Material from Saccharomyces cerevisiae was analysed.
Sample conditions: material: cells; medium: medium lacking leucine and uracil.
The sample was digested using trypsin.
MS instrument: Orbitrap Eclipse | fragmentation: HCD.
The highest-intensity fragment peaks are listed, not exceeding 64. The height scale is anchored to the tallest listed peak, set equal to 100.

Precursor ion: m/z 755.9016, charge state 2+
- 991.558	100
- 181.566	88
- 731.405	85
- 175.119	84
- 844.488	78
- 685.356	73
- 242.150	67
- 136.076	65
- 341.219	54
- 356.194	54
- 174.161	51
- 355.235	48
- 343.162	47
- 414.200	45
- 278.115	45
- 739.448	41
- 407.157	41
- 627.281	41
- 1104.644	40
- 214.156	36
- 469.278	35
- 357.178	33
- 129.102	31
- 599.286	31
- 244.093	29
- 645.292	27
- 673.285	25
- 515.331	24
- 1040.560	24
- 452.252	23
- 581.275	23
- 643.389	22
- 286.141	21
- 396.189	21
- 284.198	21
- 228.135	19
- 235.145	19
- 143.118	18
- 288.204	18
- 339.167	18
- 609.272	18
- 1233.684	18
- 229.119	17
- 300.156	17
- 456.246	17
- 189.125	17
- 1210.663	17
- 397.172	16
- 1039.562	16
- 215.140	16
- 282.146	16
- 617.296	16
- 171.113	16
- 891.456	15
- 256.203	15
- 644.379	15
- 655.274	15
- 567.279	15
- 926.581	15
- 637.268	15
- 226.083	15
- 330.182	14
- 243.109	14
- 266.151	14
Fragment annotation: 175.12 y1 +R | 288.20 y2 +I | 515.33 y4 +GK[Acetyl] | 644.38 y5 +E | 731.41 y6 +S | 844.49 y7 +I | 991.56 y8 +F | 1104.64 y9 +L | 1233.68 y10 +E | 278.12 b2 +YN | 407.16 b3 +E | 339.17 internal NEL-H2O | 341.22 internal GK[Acetyl]I | 357.18 internal NEL | 136.08 immonium Y | 143.12 immonium K(ac)
First choice: YNELFISEGK[Acetyl]IR [0.99]
Modified residues: acetylation on K10
Chemical formula: C69H107N17O21
Intensity explained: 36%
Bond coverage: 9 of 11
Organism: Saccharomyces cerevisiae
Precursor neutral mass: 1509.789 Da